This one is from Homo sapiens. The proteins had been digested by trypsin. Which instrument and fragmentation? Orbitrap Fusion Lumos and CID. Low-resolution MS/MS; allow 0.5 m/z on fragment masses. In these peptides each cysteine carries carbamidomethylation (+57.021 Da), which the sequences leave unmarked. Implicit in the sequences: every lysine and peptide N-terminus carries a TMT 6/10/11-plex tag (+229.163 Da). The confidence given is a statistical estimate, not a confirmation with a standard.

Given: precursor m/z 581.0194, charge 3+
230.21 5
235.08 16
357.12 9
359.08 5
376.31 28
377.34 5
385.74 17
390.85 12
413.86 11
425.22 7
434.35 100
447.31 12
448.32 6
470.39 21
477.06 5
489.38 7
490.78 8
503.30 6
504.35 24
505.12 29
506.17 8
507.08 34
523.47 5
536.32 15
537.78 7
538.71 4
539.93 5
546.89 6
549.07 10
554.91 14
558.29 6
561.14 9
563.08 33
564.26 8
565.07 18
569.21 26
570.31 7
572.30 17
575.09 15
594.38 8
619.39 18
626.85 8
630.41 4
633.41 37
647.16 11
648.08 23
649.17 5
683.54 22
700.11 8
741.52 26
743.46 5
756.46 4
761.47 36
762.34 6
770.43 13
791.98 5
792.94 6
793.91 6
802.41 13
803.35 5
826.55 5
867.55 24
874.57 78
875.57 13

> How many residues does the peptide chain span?
Residue count: 11.

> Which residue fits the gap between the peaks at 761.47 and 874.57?
Gap: 113.10 | Match: leucine or isoleucine (L/I) | Residue mass: 113.08

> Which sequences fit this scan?
IAFSLLPHEQK, probability 0.99

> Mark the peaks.
y5++	434.35
b6	874.57
y3	633.41
b5	761.47
y1	376.31
y2	504.35
y5	867.55
b10++	683.54
b9++	619.39
y4++	385.74
prec-H2O+++	575.09
b8++	554.91
b6 isotope	875.57
y4	770.43
y6++	490.78
y10++	700.11
b5 isotope	762.34
b5-H2O	743.46
y1 isotope	377.34
b4-H2O	630.41

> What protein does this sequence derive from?
Pre-rRNA-processing protein TSR1 homolog (TSR1, Q2NL82), residues 580 to 590.

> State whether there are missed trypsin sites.
No missed sites.